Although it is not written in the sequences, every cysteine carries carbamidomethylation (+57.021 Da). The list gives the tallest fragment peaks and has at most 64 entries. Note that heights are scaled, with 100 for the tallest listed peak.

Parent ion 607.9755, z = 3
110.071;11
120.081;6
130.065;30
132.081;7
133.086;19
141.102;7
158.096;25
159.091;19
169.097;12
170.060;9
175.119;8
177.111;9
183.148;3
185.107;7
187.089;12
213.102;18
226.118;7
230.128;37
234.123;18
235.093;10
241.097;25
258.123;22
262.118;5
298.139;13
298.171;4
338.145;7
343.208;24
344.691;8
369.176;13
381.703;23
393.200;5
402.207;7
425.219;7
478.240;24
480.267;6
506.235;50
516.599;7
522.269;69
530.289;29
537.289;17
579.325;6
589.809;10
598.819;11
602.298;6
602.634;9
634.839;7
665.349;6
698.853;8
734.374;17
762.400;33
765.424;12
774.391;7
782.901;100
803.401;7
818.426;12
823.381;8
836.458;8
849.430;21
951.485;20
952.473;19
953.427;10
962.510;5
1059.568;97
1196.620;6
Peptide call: WAPAEAHPLSPQGHPAR
Reliability: 0.99
Next best: -
Elemental formula: C82H120N26O22 | Bonds covered: 14 of 16 | Source protein: Sphingomyelin phosphodiesterase (SMPD1, P17405) | Protein's organism: Homo sapiens | Order taken from the database: E5-A6, P15-A16
Explained peaks:
* 110.071 = immonium H
* 141.102 = internal AP-CO
* 159.091 = immonium W
* 169.097 = internal AP
* 175.119 = y1
* 226.118 = internal PQ
* 230.128 = a2
* 258.123 = b2
* 298.139 = internal PAE
* 338.145 = internal EAH
* 343.208 = y3
* 369.176 = internal APAE
* 381.703 = y7^2
* 425.219 = y8^2
* 478.240 = b9-H2O^2
* 480.267 = y4
* 506.235 = internal PAEAH
* 522.269 = y15^3
* 530.289 = y10^2
* 537.289 = y5
* 589.809 = y11-H2O^2
* 598.819 = y11^2
* 602.298 = prec-NH3^3
* 602.634 = prec-NH3^3 13C
* 665.349 = y6
* 698.853 = y13^2
* 734.374 = y14^2
* 762.400 = y7
* 774.391 = y15-NH3^2
* 782.901 = y15^2
* 818.426 = y16^2
* 849.430 = y8
* 962.510 = y9
* 1059.568 = y10
* 1196.620 = y11

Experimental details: The sample under study is from Homo sapiens. For these spectra the fragmentation method was HCD.